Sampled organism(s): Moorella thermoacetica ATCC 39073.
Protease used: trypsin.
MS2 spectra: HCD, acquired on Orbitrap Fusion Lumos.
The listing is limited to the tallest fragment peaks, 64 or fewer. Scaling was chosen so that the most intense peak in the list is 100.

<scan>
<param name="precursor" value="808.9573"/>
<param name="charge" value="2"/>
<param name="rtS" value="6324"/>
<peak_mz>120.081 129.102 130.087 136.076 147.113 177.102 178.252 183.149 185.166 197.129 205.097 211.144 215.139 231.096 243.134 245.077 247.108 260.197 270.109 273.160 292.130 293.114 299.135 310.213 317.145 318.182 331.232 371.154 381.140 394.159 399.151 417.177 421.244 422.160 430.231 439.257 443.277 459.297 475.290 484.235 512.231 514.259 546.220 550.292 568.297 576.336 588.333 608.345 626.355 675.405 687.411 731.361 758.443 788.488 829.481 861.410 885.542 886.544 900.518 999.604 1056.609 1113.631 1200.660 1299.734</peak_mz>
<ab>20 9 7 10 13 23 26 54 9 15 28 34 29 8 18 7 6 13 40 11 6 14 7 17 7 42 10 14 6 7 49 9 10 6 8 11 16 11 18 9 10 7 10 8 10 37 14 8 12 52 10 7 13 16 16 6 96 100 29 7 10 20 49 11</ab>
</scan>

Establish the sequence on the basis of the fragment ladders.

A neutral mass of 1615.900 Da follows from the precursor at m/z 808.9573 with charge 2+.

y ladder, starting at 19.018 for water plus a proton, read from the C-terminus:
y1 147.113: +128.095 = K
y2 260.197: +113.084 = L/I
y3 331.232: +71.035 = A
y4 459.297: +128.065 = Q
y5 588.333: +129.036 = E
y6 687.411: +99.078 = V
y7 758.443: +71.032 = A
y8 829.481: +71.038 = A
y9 900.518: +71.037 = A
y ion 1056.609: +156.091 = a gap that fits R, or G + V (order open)
y ion 1113.631: +57.022 = G
y ion 1200.660: +87.029 = S
y ion 1299.734: +99.074 = V
Between the last y ion and the whole peptide (MH+): 317.17 = unidentified residues

The b ladder begins at 1.007 (a proton) and is read from the N-terminus:
b2 205.097: +204.090 = a gap that fits F + G (order open)
b3 318.182: +113.085 = L/I

Putting the steps together: <204.090>LVSG<156.091>AAAVEQALK. This is not a full sequence. L is written for L/I.

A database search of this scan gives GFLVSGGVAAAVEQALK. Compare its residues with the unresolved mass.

GF accounts for the 204.090 gap (calc. 204.090).
GV accounts for the 156.091 gap (calc. 156.090).
Peptide mass: 1615.893 Da (calculated).

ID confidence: firm, 99%
Peak assignments: 120.08 is F immonium | 129.10 is y1-H2O | 130.09 is y1-NH3 | 147.11 is y1 | 177.10 is a2 | 205.10 is b2 | 260.20 is y2 | 318.18 is b3 | 331.23 is y3 | 459.30 is y4 | 588.33 is y5 | 687.41 is y6 | 758.44 is y7 | 829.48 is y8 | 900.52 is y9 | 1056.61 is y11 | 1113.63 is y12 | 1200.66 is y13 | 1299.73 is y14